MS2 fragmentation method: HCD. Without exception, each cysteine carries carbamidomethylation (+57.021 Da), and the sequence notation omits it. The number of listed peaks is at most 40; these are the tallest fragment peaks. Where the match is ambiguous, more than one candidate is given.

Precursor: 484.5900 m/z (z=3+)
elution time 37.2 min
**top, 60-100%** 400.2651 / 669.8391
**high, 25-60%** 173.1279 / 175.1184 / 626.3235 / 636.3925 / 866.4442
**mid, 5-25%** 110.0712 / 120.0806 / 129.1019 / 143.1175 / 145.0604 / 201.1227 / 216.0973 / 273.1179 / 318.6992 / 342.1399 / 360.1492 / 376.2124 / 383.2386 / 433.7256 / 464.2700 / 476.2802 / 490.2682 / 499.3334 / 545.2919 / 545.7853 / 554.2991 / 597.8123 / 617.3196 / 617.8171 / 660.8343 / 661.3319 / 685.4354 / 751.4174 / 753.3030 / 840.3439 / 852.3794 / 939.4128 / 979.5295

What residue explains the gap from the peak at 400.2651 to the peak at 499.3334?
Spacing 99.0683 -> valine (V), residue mass 99.0684.

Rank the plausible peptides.
- LSGSQIDDHVPKR	confident, 99%

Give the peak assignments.
175.1184  y1
400.2651  y3
499.3334  y4
636.3925  y5
318.6992  y5++
751.4174  y6
376.2124  y6++
866.4442  y7
433.7256  y7++
979.5295  y8
490.2682  y8++
554.2991  y9++
597.8123  y10++
626.3235  y11++
669.8391  y12++
201.1227  b2
383.2386  y3-NH3
545.2919  y9-H2O++
545.7853  y9-NH3++
617.3196  y11-H2O++
660.8343  y12-H2O++
661.3319  y12-NH3++
173.1279  a2
145.0604  int SG
216.0973  int SQ
273.1179  int GSQ
360.1492  int SGSQ
110.0712  H immonium
617.8171  y11-H2O++ isotope

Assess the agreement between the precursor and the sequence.
Compared with the calculated m/z (484.5916), the error amounts to -3.2 ppm.